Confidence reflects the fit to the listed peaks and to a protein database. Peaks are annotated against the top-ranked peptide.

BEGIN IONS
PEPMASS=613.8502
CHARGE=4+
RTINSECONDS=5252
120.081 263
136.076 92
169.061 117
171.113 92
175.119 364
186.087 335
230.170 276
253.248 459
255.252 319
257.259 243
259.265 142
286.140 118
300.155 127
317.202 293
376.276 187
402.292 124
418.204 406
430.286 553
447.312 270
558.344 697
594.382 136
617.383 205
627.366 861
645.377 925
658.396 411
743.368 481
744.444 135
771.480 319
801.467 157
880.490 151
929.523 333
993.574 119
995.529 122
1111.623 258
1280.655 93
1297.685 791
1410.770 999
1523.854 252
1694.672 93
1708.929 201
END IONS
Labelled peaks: 175.119 is y1 | 418.204 is y3 | 743.368 is y6 | 1111.623 is y9 | 1297.685 is y11 | 1410.770 is y12 | 1523.854 is y13 | 1708.929 is y15 | 317.202 is b1 | 430.286 is b2 | 558.344 is b3 | 645.377 is b4 | 744.444 is b5 | 801.467 is b6 | 929.523 is b7 | 995.529 is y8-17 | 1280.655 is y11-17 | 627.366 is b4-18 | 402.292 is a2 | 617.383 is a4 | 171.113 is internal IG | 186.087 is internal GQ | 286.140 is internal GEV | 300.155 is internal IGE | 230.170 is whole tag
Sequence: [+229.1629]-SLQSVGQIIGEVLRPLDNER, probability 99%
Formula: C103[13C]4H183N30[15N]O34
Precursor mass error: +2.8 ppm
Share of listed intensity explained: 73%
Bond coverage: 13 of 19
Source protein: 26S proteasome regulatory subunit S10B B (KIW84_050505, A0A9D4WJW7)
Residues: 54-73
Protein's organism: Pisum sativum

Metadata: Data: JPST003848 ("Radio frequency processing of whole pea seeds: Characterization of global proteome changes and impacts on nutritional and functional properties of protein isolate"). The sample was sourced from Lathyrus oleraceus subsp. oleraceus. Experimental condition: material: seed protein isolate. Peptides were produced with trypsin as the protease. The instrument in this experiment was Q Exactive.